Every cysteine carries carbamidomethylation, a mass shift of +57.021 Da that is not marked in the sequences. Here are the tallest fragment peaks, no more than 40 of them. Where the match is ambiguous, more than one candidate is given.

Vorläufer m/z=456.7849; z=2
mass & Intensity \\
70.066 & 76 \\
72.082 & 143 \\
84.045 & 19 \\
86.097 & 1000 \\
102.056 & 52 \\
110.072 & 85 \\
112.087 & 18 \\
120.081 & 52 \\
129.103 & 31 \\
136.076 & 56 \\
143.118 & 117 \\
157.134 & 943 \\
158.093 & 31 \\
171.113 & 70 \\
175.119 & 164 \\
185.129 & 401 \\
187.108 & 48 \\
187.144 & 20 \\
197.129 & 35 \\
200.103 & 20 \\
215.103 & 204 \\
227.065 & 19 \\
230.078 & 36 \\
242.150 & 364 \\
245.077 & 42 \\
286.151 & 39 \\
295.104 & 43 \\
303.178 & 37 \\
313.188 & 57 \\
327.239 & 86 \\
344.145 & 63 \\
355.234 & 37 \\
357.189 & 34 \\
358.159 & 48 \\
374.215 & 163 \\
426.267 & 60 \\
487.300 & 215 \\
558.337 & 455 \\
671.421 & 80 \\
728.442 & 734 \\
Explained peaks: 84.05 [imm. Q-NH3], 86.10 [imm. L/I], 112.09 [imm. R-NH3], 143.12 [int LG-CO], 157.13 [a2], 158.09 [y1-NH3], 171.11 [int LG], 175.12 [y1], 185.13 [b2], 200.10 [int AQ], 242.15 [b3], 286.15 [y2-NH3], 303.18 [y2], 313.19 [int LAQ], 327.24 [a4], 355.23 [b4], 357.19 [y3-NH3], 374.22 [y3], 487.30 [y4], 558.34 [y5], 671.42 [y6], 728.44 [y7]
Best candidate: ALGLALAQR
Conf.: secure, 99%
Modifications: none
Share of listed intensity explained: 82%
Bonds covered: 7 of 8
Species: Paracoccus denitrificans
Stretches of unproven order: A1-L2

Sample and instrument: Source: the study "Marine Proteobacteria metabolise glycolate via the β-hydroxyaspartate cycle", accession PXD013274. Taxonomy: Paracoccus denitrificans PD1222. Sample details: strain: PD1222; material: cells; time: mid-exponential phase; extract: SDS lysate, tryptic peptides (SP3). Digestion was done with trypsin. Run on Q Exactive.